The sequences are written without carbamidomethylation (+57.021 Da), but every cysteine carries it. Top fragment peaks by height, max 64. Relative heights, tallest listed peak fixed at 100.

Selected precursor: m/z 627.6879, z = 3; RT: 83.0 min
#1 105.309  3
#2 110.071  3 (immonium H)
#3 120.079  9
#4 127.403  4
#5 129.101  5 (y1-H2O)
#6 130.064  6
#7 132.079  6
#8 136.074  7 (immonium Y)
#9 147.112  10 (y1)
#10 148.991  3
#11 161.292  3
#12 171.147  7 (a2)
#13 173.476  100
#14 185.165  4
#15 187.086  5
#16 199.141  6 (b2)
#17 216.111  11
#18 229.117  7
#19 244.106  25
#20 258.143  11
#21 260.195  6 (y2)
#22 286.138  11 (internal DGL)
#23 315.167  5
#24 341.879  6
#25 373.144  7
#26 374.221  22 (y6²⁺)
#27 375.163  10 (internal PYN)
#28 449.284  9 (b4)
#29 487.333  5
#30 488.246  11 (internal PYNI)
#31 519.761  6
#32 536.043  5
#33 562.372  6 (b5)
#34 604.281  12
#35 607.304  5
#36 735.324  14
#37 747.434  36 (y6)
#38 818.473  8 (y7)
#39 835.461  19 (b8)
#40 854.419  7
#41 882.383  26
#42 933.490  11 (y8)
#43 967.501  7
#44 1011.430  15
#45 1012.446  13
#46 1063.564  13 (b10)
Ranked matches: {"VVIHLTDGLDAPYNILK": 0.99}
Molecular formula: C87H141N21O25; Calculated mass: 1880.0407 Da; Mass error: +0.6 ppm; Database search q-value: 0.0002; Order taken from the database: I3-H4, T6-G8, P12-I15
Probably co-isolated: GWEFMWNER [z=2] - b2 244.106, y4 604.281, y5 735.324, y6 882.383, y7 1011.430

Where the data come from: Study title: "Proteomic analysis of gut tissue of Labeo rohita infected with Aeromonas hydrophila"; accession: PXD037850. The biological material was derived from Labeo rohita. Conditions of this sample: material: intestine tissue; treatment: vehicle (PBS injection); time: 48 hours post infection. Digestion: trypsin. Precursors were fragmented using HCD; instrument: Orbitrap Fusion.